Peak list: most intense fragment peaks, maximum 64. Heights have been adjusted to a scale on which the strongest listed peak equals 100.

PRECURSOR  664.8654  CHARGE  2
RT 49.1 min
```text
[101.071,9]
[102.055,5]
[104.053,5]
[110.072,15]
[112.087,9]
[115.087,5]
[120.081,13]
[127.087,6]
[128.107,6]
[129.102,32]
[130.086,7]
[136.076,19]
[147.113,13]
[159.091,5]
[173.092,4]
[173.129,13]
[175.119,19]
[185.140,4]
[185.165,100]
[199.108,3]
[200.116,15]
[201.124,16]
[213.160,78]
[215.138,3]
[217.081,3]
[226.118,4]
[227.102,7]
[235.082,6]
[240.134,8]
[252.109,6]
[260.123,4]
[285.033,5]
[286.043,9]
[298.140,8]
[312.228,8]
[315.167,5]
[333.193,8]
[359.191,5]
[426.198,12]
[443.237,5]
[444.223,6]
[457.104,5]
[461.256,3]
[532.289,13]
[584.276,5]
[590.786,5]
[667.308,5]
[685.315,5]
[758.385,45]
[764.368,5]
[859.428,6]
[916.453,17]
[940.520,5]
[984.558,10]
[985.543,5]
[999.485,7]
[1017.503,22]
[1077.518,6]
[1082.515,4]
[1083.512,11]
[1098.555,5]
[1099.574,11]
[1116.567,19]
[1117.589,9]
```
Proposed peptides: {"VIVTGTPEAQWK": 0.99}
Protein: K Homology domain-containing protein (DPMN_062234, A0A9D4HHY5)
Protein positions: 145-156
Order not fixed by the main ion series: V1-I2, P7-E8
Matched peaks: 147.113 (y1); 333.193 (y2); 461.256 (y3); 532.289 (y4); 758.385 (y6); 859.428 (y7); 916.453 (y8); 1017.503 (y9); 1116.567 (y10); 213.160 (b2); 312.228 (b3); 129.102 (y1-H2O); 130.086 (y1-NH3); 443.237 (y3-H2O); 444.223 (y3-NH3); 999.485 (y9-H2O); 1098.555 (y10-H2O); 185.165 (a2); 173.129 (int(VT-CO)); 199.108 (int(TP)); 201.124 (int(VT)); 227.102 (int(PE)); 260.123 (int(TGT)); 298.140 (int(PEA)); 359.191 (int(VTGT)); 426.198 (int(PEAQ)); 101.071 (imm. Q); 102.055 (imm. E); 159.091 (imm. W)

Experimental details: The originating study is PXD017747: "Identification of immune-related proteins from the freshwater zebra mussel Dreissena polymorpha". Organism(s): Dreissena polymorpha. Digest: trypsin. Source instrument: Q Exactive HF.